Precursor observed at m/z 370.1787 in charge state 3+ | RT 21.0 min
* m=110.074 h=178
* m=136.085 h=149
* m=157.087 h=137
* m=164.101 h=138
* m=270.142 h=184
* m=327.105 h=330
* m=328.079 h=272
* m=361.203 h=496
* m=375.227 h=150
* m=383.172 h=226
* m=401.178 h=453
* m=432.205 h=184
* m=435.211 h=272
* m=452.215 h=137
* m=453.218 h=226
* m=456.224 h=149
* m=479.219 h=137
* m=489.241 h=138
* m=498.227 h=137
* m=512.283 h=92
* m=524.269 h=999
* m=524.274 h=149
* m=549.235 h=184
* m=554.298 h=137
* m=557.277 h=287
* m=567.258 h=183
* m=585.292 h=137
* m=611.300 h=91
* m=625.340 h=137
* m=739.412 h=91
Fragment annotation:
361.20 → y2
383.17 → b3-H2O
401.18 → b3
456.22 → int RDPS
498.23 → b4
524.27 → y3
567.26 → b5-H2O
611.30 → y4
Candidate peptides:
- ERDPSYWR 99%
Calculated mass: 1107.5098 Da
Precursor error: +4.1 ppm
Share of listed intensity explained: 42%
Neutral mass: 1107.514 Da

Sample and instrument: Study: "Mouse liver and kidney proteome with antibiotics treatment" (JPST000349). Source species: Mus musculus. The protein sample was treated with trypsin for digestion. The instrument was TripleTOF 5600.